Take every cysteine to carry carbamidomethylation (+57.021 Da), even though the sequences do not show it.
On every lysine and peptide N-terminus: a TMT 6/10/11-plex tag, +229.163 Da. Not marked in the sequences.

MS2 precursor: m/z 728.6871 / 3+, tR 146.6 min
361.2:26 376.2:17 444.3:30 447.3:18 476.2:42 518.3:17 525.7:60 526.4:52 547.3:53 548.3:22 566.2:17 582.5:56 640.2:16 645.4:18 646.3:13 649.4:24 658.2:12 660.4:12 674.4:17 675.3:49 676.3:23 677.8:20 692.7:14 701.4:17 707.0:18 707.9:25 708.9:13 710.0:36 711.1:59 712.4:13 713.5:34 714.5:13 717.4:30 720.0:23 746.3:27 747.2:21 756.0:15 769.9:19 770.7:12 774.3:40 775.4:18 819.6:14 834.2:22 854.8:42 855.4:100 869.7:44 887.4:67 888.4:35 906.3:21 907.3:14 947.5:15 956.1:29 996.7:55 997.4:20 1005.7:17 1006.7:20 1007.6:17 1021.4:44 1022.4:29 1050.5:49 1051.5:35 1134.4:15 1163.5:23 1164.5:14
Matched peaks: 361.2 -> y3, 476.2 -> y4, 547.3 -> y5, 675.3 -> y6, 746.3 -> y7, 906.3 -> y8, 1021.4 -> y9, 1134.4 -> y10, 649.4 -> y11++, 645.4 -> b5, 774.3 -> b6, 887.4 -> b7, 1050.5 -> b8, 1163.5 -> b9, 582.5 -> b9++, 720.0 -> b11++, 819.6 -> b13++, 854.8 -> b14++, 956.1 -> b16++, 1005.7 -> b17++, 518.3 -> a4, 548.3 -> y5 iso1, 676.3 -> y6 iso1, 775.4 -> b6 iso1, 888.4 -> b7 iso1, 907.3 -> y8 iso1, 1022.4 -> y9 iso1, 1051.5 -> b8 iso1, 1164.5 -> b9 iso1
Call: GDGSVELYLDCAQADSVR 99%
Modified residues: only the fixed ones
Chemical formula: C88[13C]4H147N24[15N]O34S
Calculated monoisotopic mass: 2183.0368 Da
Error: +1.2 ppm
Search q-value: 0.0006
Source protein: Thrombospondin-4 (Thbs4, Q9Z1T2)
Protein's organism: Mus musculus
Measured neutral mass: 2183.039 Da
Order taken from the database: G1-V5

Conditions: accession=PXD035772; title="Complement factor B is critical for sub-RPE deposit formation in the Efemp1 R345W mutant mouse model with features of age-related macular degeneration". Species of origin: Mus musculus. Proteolysis: trypsin. Precursors were fragmented using CID; instrument: Orbitrap Fusion Lumos. Expect fragment mass errors of up to 0.5 m/z.